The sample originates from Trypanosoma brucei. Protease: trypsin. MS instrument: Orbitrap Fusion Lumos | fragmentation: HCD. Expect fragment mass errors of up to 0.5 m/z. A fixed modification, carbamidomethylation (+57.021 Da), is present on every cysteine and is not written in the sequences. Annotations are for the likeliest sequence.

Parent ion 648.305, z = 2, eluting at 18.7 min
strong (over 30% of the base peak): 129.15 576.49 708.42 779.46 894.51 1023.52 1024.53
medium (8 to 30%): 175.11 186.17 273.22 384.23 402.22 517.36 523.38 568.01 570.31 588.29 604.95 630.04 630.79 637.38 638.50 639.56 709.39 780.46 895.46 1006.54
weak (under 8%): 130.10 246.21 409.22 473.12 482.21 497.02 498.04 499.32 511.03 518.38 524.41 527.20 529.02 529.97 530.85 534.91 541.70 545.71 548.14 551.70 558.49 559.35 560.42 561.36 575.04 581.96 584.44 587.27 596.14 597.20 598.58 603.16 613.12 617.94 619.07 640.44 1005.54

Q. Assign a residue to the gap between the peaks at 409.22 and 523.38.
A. That is a gap of 114.16, so it matches asparagine (N) (residue mass 114.04).

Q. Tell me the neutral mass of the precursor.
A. That works out to 1294.595 Da: (m/z − 1.00728) × 2.

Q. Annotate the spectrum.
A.
y1: 175.11
y2: 246.21
y3: 409.22
y4: 523.38
y5: 637.38
y6: 708.42
y7: 779.46
y8: 894.51
y9: 1023.52
y10^2: 576.49
y11^2: 604.95
b3: 273.22
b4: 402.22
b5: 517.36
b6: 588.29
y9-18: 1005.54
y9-17: 1006.54
b4-18: 384.23
b5-18: 499.32
b6-18: 570.31
a6: 560.42
p-18^2: 639.56
b5 13C: 518.38
y5 13C: 638.50
y6 13C: 709.39
y7 13C: 780.46
y8 13C: 895.46
y9 13C: 1024.53

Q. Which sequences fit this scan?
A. SGKEDAANNYAR
Estimated probability: 99%
Close rivals: none found

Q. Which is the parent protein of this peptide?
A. Tubulin alpha chain (TB927.1.2340, Q4GYY5), residues 94 to 105.

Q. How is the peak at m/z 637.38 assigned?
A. The peak at m/z 637.38 comes from y5, that is, the last 5 residues (NNYAR), charge 1+.